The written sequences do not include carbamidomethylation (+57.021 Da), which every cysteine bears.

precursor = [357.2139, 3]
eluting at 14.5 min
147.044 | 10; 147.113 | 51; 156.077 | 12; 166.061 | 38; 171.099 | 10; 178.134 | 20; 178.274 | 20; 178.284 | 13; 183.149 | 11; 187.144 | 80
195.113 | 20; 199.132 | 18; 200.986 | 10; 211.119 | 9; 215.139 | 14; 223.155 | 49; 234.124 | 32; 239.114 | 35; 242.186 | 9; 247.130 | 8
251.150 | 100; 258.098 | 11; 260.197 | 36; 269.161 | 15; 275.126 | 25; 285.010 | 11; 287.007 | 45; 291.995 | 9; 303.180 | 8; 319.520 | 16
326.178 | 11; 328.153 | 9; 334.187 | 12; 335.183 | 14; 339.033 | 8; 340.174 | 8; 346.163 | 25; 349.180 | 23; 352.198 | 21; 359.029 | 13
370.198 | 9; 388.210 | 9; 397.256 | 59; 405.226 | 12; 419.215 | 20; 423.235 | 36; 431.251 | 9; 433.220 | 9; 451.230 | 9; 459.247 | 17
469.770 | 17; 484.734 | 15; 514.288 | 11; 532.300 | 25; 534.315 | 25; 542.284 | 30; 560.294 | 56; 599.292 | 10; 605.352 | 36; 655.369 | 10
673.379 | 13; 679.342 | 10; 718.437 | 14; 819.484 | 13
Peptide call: IHTLAHHLK 99%
Mods: none
Theoretical neutral mass: 1068.6192 Da
Precursor mass error: +0.6 ppm
Backbone bonds with an ion: 8 of 8
Peptide ends: one end was not made by the enzyme
Fragment ions: 147.113 [y1 +K] | 260.197 [y2 +L] | 397.256 [y3 +H] | 199.132 [y3^2] | 534.315 [y4 +H] | 605.352 [y5 +A] | 303.180 [y5^2] | 718.437 [y6 +L] | 819.484 [y7 +T] | 319.520 [y8^3 +H] | 251.150 [b2 +IH] | 352.198 [b3 +T] | 673.379 [b6 +LAH] | 242.186 [y2-H2O] | 469.770 [y8-H2O^2] | 334.187 [b3-H2O] | 655.369 [b6-H2O] | 223.155 [a2] | 346.163 [AHH internal] | 388.210 [HHL internal] | 423.235 [HTLA internal] | 459.247 [LAHH internal]

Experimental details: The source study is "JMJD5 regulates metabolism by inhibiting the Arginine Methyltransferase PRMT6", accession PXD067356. Species in the dataset: Homo sapiens and Mus musculus. Sample details: genotype: JMJD5 catalytically dead mutant. Proteolysis was carried out with trypsin. Tandem mass spectra were obtained on Orbitrap Fusion Lumos by means of HCD fragmentation.